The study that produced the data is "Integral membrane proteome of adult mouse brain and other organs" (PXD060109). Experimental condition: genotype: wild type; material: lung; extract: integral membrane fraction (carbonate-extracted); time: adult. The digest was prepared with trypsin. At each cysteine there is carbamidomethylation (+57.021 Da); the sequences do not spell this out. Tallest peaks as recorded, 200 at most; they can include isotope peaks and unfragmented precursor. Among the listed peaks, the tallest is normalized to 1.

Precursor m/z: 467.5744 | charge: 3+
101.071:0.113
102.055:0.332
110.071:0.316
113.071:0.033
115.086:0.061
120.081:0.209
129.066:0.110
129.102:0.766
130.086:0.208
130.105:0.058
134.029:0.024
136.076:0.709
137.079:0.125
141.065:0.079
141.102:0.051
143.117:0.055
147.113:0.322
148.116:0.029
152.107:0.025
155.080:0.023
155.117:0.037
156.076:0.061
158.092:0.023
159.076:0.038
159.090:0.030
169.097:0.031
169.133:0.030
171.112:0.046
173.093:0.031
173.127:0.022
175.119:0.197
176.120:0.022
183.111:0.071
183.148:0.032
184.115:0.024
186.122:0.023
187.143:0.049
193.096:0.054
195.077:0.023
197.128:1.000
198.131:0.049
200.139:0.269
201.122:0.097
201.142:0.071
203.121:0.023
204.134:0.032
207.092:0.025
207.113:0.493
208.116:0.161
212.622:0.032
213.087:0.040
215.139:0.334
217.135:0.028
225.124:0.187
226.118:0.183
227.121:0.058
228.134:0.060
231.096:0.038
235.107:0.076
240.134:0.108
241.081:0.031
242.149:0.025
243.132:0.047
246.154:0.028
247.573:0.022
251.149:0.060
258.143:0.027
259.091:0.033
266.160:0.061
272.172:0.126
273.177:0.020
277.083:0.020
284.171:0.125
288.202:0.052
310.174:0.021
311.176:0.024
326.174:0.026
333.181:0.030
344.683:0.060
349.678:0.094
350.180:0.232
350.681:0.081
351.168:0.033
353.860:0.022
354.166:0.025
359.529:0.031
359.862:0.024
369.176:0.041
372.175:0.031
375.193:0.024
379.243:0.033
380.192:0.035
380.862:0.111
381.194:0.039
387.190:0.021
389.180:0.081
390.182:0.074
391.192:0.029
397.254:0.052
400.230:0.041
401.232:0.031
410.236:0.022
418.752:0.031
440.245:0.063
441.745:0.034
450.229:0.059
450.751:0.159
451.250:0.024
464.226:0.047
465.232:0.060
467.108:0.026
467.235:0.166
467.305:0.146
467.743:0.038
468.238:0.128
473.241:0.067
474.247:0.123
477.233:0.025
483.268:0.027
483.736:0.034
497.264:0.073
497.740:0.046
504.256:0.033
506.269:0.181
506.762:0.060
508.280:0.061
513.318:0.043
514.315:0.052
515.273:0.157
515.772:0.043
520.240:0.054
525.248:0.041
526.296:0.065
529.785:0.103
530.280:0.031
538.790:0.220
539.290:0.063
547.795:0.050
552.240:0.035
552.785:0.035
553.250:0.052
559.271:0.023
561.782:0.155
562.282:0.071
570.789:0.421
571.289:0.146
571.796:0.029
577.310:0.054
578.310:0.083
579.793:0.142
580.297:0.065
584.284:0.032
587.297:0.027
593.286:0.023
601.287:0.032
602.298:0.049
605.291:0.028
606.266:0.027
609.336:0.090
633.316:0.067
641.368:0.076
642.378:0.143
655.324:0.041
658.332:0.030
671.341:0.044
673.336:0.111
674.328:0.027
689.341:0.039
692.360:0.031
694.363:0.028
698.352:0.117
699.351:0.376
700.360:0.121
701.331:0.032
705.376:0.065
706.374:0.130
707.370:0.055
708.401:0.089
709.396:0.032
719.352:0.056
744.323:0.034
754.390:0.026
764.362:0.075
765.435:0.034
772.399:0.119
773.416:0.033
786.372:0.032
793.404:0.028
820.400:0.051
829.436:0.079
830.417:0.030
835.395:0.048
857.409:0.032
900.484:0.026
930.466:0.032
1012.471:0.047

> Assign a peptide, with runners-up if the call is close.
1. ELEEKVM[Oxidation]ELHK, 0.99

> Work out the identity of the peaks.
- a1, 102.055
- imm H, 110.071
- y1-H2O, 129.102
- y1-NH3, 130.086
- y1-H2O+i, 130.105
- y1, 147.113
- y1+i, 148.116
- a2, 215.139
- b2-H2O, 225.124
- b2, 243.132
- y2-H2O, 266.160
- y2, 284.171
- b3-H2O, 354.166
- b3, 372.175
- y3-H2O, 379.243
- int. ELH, 380.192
- y3, 397.254
- y7-CH4SO²⁺, 418.752
- y7-H2O²⁺, 441.745
- y7²⁺, 450.751
- y7²⁺+i, 451.250
- y8-H2O²⁺, 506.269
- y8-NH3²⁺, 506.762
- y4-H2O, 508.280
- y8²⁺, 515.273
- y8²⁺+i, 515.772
- y4, 526.296
- y9-CH4SO²⁺, 547.795
- b9²⁺, 559.271
- y9-H2O²⁺, 570.789
- y9-H2O²⁺+i, 571.289
- y9-H2O²⁺+2i, 571.796
- y9²⁺, 579.793
- y9²⁺+i, 580.297
- y5-CH4SO, 609.336
- y5-H2O, 655.324
- y5, 673.336
- y6-CH4SO, 708.401
- y6-H2O, 754.390
- y6, 772.399
- b7-H2O, 857.409
- y7, 900.484